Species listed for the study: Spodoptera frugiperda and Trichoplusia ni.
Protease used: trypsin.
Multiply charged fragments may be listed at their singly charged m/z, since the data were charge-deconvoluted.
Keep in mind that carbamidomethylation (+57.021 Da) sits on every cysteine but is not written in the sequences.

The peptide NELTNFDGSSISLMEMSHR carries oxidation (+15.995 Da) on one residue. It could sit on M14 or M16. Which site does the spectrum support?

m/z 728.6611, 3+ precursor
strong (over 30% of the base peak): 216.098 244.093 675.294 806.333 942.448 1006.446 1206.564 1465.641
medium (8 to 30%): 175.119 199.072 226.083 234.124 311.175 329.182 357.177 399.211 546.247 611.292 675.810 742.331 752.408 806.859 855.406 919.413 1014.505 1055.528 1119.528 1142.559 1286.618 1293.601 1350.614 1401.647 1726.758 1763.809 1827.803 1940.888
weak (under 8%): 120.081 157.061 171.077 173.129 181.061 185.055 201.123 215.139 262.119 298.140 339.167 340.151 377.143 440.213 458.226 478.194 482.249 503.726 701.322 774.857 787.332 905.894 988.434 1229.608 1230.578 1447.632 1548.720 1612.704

Putting the modification on M16 matches y4 at 546.247 and y5 at 675.294; putting it on M14 does not. The modification lies on M16, hence NELTNFDGSSISLMEM(ox)SHR.

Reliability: 99%
Identified fragments:
175.119	y1
399.211	y3
546.247	y4
675.294	y5
806.333	y6
919.413	y7
1006.446	y8
503.726	y8²⁺
1119.528	y9
1206.564	y10
1293.601	y11
1350.614	y12
675.810	y12²⁺
1465.641	y13
1612.704	y14
806.859	y14²⁺
1726.758	y15
1827.803	y16
1940.888	y17
244.093	b2
357.177	b3
458.226	b4
482.249	y4-CH4SO
611.292	y5-CH4SO
742.331	y6-CH4SO
942.448	y8-CH4SO
988.434	y8-H2O
1055.528	y9-CH4SO
1142.559	y10-CH4SO
1286.618	y12-CH4SO
1401.647	y13-CH4SO
1447.632	y13-H2O
1548.720	y14-CH4SO
774.857	y14-CH4SO²⁺
1763.809	y16-CH4SO
905.894	y16-NH3²⁺
226.083	b2-H2O
339.167	b3-H2O
340.151	b3-NH3
440.213	b4-H2O
701.322	b6-H2O
216.098	a2
329.182	a3
173.129	int SI-CO
201.123	int SI
215.139	int LT
234.124	int NF-CO
262.119	int NF
478.194	int TNFD
120.081	imm. F